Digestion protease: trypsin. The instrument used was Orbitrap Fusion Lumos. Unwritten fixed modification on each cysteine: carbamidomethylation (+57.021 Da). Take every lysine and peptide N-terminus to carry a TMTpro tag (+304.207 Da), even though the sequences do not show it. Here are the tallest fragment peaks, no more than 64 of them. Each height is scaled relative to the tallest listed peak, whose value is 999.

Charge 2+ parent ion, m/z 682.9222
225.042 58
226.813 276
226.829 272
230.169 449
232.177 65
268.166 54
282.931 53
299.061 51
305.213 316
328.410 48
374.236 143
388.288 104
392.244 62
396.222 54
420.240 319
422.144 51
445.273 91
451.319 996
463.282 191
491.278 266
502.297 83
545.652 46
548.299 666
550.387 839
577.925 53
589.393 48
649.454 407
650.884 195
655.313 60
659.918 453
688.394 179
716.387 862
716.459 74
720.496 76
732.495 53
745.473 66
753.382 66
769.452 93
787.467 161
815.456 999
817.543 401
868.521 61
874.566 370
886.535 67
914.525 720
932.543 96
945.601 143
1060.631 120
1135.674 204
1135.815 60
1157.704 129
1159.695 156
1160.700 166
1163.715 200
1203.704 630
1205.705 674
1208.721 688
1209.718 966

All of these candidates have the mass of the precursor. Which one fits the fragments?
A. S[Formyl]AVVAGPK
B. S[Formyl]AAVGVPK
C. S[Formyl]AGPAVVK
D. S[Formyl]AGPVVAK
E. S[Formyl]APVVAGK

(C)
Count the b and y ions that match: 6 for A, 6 for B, 13 for C, 9 for D and 6 for E.

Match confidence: 90%
Peak identities:
  268.166 int(PAV)
  305.213 intact tag
  392.244 a1
  420.240 b1
  451.319 y1
  463.282 a2
  491.278 b2
  548.299 b3
  550.387 y2
  649.454 y3
  688.394 a5
  716.387 b5
  720.496 y4
  787.467 a6
  815.456 b6
  817.543 y5
  874.566 y6
  886.535 a7
  914.525 b7
  945.601 y7